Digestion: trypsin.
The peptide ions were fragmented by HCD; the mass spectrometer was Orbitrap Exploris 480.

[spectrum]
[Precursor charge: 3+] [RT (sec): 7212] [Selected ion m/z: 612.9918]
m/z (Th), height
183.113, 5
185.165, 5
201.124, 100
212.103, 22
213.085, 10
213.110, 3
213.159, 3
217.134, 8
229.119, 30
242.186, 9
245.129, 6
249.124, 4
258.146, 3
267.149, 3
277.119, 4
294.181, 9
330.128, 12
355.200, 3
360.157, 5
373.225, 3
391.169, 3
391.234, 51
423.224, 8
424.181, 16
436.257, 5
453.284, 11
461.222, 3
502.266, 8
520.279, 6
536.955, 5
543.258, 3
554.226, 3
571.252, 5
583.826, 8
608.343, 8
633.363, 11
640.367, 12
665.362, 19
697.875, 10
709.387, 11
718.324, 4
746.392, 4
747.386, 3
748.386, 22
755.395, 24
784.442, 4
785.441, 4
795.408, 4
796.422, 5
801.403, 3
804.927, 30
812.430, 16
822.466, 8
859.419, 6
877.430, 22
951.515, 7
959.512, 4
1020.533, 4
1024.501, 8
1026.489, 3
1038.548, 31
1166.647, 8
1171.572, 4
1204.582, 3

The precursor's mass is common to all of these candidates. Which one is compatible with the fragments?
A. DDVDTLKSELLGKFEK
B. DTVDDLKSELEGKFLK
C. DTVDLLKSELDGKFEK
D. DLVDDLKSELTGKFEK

Chosen: D (DLVDDLKSELTGKFEK). The b and y ion matches total 3 for A, 0 for B, 3 for C and 14 for D.

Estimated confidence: 0.99
Fragment matches:
a2	201.124
y9	1038.548
b2	229.119
y14^2	804.927
y13^2	755.395
int VDD	330.128
y11^2	640.367
y6	709.387
y12^2	697.875
y7	822.466
y3	423.224
y10	1166.647
y10^2	583.826
y5	608.343
y8	951.515
y14^3	536.955
y14-NH3^2	796.422
int LV-CO	185.165
y9-H2O	1020.533
int FE	277.119
int FE-CO	249.124
y13-H2O^2	746.392
y2-H2O	258.146
int LV	213.159
y6^2	355.200
Probably co-isolated: KIPNPDFFEDLEPFK, 3+, precursor 612.65. Ions: b2 242.186, y2 294.181, y3 391.234, b4 453.284, y4 520.279, y5 633.363, b6 665.362, y6 748.386, b7 812.430, y7 877.430, y8 1024.501, y9 1171.572